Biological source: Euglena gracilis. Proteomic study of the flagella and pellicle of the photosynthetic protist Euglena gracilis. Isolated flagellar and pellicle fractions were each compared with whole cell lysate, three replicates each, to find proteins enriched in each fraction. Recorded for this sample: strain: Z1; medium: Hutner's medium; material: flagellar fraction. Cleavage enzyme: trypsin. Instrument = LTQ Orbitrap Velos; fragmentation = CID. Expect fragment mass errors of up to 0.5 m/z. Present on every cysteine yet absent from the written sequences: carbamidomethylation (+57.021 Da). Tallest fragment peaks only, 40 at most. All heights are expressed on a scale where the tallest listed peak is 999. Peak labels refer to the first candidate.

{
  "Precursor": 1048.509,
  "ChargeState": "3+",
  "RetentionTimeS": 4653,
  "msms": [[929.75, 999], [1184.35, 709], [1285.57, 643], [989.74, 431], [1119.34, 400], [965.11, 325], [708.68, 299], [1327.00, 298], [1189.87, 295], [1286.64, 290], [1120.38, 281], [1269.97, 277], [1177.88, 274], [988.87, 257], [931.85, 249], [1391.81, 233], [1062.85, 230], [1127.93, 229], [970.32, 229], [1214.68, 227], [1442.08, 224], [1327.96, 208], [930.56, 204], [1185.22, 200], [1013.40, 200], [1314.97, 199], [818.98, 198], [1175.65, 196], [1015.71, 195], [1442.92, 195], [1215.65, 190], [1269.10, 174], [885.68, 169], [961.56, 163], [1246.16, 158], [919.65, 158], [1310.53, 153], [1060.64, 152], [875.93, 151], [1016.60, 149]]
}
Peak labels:
989.74 → y9
1060.64 → y10 +A
1189.87 → y11 +E
929.75 → y17^2+
965.11 → y18^2+ +A
1246.16 → y24^2+
1214.68 → b13
1285.57 → b14 +A
1314.97 → b26^2+
1215.65 → b13 iso1
1286.64 → b14 iso1
Rank 1: AGHVTSVGDEGGFAPNLDNDEALDFVIAAIK with an M+1 precursor (30%) or AGHVTSVGDEGGFAPN(+0.98)LDNDEALDFVIAAIK (25%) or AGHVTSVGDEGGFAPNLDN(+0.98)DEALDFVIAAIK (20%) or something else (25%)